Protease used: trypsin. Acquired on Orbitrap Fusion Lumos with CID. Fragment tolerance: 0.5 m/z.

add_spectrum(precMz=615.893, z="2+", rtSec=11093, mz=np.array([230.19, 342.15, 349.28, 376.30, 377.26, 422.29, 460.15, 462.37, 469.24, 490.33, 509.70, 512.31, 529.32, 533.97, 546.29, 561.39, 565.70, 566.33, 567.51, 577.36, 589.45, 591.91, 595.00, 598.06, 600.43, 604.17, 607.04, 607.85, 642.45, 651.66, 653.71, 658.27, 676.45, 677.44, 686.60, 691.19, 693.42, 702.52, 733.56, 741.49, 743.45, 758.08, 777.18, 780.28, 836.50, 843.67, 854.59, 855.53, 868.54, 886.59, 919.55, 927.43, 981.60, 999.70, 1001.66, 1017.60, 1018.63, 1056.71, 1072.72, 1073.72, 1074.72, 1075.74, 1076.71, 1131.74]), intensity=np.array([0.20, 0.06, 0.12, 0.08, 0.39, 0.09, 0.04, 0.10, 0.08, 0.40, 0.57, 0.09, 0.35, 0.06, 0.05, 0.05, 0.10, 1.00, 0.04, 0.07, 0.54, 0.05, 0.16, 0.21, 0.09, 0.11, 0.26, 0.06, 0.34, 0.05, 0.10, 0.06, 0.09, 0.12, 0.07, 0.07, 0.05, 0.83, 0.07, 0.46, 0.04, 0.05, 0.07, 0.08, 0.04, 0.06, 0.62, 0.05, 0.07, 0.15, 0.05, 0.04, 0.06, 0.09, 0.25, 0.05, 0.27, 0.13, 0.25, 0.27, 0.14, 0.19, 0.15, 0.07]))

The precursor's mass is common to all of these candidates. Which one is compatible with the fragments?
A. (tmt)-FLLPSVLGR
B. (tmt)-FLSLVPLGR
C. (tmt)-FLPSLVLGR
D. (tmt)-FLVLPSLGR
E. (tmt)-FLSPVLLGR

D: (tmt)-FLVLPSLGR.

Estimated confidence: secure, 99%
Marked peaks: 349.28 (a1) | 377.26 (b1) | 462.37 (a2) | 490.33 (b2) | 512.31 (y5-NH3) | 529.32 (y5) | 561.39 (a3) | 589.45 (b3) | 607.04 (precursor-H2O++) | 642.45 (y6) | 702.52 (b4) | 741.49 (y7) | 836.50 (y8-H2O) | 854.59 (y8) | 855.53 (y8 isotope) | 868.54 (b6-H2O) | 886.59 (b6) | 981.60 (b7-H2O) | 999.70 (b7) | 1056.71 (b8)